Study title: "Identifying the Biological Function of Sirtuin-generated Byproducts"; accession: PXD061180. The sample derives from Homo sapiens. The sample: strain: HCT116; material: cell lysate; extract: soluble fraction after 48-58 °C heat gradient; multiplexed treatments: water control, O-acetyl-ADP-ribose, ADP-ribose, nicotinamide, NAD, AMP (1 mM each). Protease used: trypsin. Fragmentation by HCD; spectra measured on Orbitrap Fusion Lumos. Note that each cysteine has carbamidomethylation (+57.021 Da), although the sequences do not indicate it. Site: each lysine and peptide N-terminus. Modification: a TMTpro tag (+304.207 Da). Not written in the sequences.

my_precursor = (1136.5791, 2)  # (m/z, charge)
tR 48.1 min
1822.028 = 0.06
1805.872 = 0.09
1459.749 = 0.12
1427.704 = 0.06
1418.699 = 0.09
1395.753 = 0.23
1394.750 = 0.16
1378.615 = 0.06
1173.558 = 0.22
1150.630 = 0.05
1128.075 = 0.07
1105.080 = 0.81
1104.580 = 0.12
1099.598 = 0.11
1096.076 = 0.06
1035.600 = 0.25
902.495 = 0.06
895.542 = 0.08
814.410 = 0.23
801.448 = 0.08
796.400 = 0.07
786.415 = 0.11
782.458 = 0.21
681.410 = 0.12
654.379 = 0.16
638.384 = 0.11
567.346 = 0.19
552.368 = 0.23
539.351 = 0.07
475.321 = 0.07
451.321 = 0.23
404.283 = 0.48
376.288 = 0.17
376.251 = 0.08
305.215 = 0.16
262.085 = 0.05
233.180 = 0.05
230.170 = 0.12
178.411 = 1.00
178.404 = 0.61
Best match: VYSCPFDGM[Oxidation]ITETK (confidence 0.99)
Mods: oxidation on M9
Molecular formula: C88[13C]14H160N18[15N]4O31S2
Precursor mass error: +1.1 ppm
Intensity explained: 51%
From protein: T-complex protein 1 subunit theta (CCT8, P50990)
Residues: 241-254
Protein's organism: Homo sapiens
Peptide ends: one end was not made by the enzyme
Fragment ions: y1 +K at 451.32, y2 +T at 552.37, y3 +E at 681.41, y4 +T at 782.46, y5 +I at 895.54, y7 +GM[Oxidation] at 1099.60, b1 +V at 404.28, b2 +Y at 567.35, b3 +S at 654.38, b4 +C at 814.41, b7 +PFD at 1173.56, y7-CH4SO at 1035.60, y8-CH4SO at 1150.63, y10-CH4SO at 1394.75, b4-H2O at 796.40, a1 at 376.29, a2 at 539.35, a4 at 786.42, parent-CH4SO(2+) at 1104.58, parent-NH3(2+) at 1128.08, tag ion at 305.22, y10-CH4SO M+1 at 1395.75